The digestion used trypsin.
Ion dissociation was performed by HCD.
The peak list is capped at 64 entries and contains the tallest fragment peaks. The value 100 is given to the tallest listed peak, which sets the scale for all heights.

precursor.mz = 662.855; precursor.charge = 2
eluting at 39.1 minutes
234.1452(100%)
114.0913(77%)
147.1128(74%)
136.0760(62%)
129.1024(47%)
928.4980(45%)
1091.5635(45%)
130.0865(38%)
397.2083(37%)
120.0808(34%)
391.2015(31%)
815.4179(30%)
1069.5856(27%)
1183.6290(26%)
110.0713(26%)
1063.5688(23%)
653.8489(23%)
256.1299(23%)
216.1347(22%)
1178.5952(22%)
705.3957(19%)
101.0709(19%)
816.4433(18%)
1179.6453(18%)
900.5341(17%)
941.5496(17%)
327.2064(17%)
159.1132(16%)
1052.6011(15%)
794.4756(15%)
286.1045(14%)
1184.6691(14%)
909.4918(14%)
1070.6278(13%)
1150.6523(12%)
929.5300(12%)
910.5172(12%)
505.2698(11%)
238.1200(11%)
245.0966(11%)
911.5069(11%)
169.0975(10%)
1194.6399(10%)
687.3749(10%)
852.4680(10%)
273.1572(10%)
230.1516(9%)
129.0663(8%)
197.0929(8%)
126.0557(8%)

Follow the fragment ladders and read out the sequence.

Precursor (2+) at m/z 662.855: neutral mass 1323.695 Da.

y series (read from the C-terminus; start 19.018, water plus a proton):
y1 147.1128: +128.0950 = K
y2 234.1452: +87.0324 = S
y3 397.2083: +163.0631 = Y
y ion 1069.5856: +672.3773 = a gap (residues unknown)
y ion 1183.6290: +114.0434 = N
Step from the final y ion to the whole peptide (MH+): 141.07 = V with the terminal +42.01

b ladder, read from the N-terminal end, beginning with a proton (1.007):
b ion 256.1299: +255.1226 = a gap (residues unknown)
b ion 815.4179: +559.2880 = a gap (residues unknown)
b ion 928.4980: +113.0801 = L/I
b ion 1091.5635: +163.0655 = Y
b ion 1178.5952: +87.0317 = S
Gap between the last b ion and the whole peptide (MH+, less water): 128.10 = K

The steps fix (ac)-VN[559.2880 Da]LYSK, where a mass stands for residues that they leave open. I and L are not distinguished.

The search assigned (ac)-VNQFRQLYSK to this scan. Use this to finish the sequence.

559.2880: QFRQ, 559.287 by calculation
The peptide's calculated mass is 1323.694 Da.

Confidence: almost certain, 99%
Peaks accounted for: [(101.07, "imm. Q"), (114.09, "a1"), (120.08, "imm. F"), (129.10, "y1-H2O"), (130.09, "y1-NH3"), (136.08, "imm. Y"), (147.11, "y1"), (216.13, "y2-H2O"), (234.15, "y2"), (238.12, "b2-H2O"), (256.13, "b2"), (397.21, "y3"), (653.85, "p-H2O 2+"), (815.42, "b6"), (928.50, "b7"), (1063.57, "a8"), (1069.59, "y8"), (1091.56, "b8"), (1178.60, "b9"), (1183.63, "y9")]